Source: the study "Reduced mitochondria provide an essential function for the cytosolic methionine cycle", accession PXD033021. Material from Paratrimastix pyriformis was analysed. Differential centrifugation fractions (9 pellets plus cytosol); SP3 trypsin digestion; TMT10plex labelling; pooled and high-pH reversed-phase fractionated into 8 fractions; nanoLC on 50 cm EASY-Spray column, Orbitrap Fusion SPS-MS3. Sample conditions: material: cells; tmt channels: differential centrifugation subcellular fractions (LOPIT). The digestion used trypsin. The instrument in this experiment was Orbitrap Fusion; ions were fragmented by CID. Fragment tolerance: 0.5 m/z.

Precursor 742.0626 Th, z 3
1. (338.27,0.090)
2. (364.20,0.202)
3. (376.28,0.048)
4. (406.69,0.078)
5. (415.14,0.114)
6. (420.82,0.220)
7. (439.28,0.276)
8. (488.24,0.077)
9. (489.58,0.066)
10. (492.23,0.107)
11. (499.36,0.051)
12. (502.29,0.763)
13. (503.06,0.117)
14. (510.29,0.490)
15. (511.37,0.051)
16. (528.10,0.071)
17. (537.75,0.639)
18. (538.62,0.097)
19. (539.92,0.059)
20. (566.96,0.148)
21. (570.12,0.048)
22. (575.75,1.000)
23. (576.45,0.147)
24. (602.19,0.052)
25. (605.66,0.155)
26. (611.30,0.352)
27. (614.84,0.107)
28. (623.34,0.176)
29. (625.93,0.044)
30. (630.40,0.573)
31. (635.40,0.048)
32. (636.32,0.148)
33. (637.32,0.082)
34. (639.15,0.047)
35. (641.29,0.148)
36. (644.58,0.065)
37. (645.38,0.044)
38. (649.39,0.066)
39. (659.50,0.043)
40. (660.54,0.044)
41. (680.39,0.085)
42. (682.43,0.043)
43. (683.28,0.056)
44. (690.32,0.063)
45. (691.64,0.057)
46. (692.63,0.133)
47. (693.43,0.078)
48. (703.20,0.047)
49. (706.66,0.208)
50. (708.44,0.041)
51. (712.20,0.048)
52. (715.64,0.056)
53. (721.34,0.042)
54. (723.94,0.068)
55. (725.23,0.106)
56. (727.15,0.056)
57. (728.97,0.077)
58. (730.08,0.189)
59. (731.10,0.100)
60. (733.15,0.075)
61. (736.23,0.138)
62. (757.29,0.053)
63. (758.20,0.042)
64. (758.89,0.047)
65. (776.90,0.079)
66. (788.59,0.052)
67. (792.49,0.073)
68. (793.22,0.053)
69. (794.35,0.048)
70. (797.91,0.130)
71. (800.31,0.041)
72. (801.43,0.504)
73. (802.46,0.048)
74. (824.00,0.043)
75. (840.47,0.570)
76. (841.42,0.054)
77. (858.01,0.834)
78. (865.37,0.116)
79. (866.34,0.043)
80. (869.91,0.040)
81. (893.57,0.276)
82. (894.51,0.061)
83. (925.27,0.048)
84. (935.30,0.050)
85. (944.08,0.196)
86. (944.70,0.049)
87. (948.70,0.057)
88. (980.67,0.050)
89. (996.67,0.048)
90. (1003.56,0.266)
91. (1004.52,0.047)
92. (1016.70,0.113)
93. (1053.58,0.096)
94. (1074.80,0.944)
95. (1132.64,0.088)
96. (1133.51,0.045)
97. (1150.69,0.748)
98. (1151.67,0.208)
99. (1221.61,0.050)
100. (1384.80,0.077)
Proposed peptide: (+229.16)-TPAMPIYAPGMELLATYR
Assignment confidence: confident, 99%
Modifications: a TMT 6/10/11-plex tag on the N-terminus
Elemental formula: C99[13C]4H163N22[15N]O27S2
Theoretical neutral mass: 2223.1635 Da
Intensity explained: 66%
Bonds covered: 13 of 17
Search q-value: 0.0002
Species: Paratrimastix pyriformis
Residues the ladder does not order: T1-A3, E12-L13, Y17-R18
Explained peaks:
338.27 → y2
364.20 → b5^2+
420.82 → b6^2+
439.28 → y3
492.23 → y4-H2O
499.36 → b3
502.29 → b7^2+
510.29 → y4
511.37 → y4 isotope
566.96 → y10-H2O^2+
575.75 → y10^2+
611.30 → y11^2+
614.84 → b10^2+
623.34 → y5
630.40 → b4
680.39 → b11^2+
797.91 → y14^2+
801.43 → b13^2+
840.47 → b6
841.42 → b6 isotope
858.01 → b14^2+
865.37 → y7
866.34 → y7 isotope
893.57 → b15^2+
944.08 → b16^2+
996.67 → y8
1003.56 → b7
1004.52 → b7 isotope
1016.70 → b17-H2O^2+
1053.58 → y9
1074.80 → b8
1132.64 → y10-H2O
1133.51 → y10-H2O isotope
1150.69 → y10
1151.67 → y10 isotope
1221.61 → y11
1384.80 → y12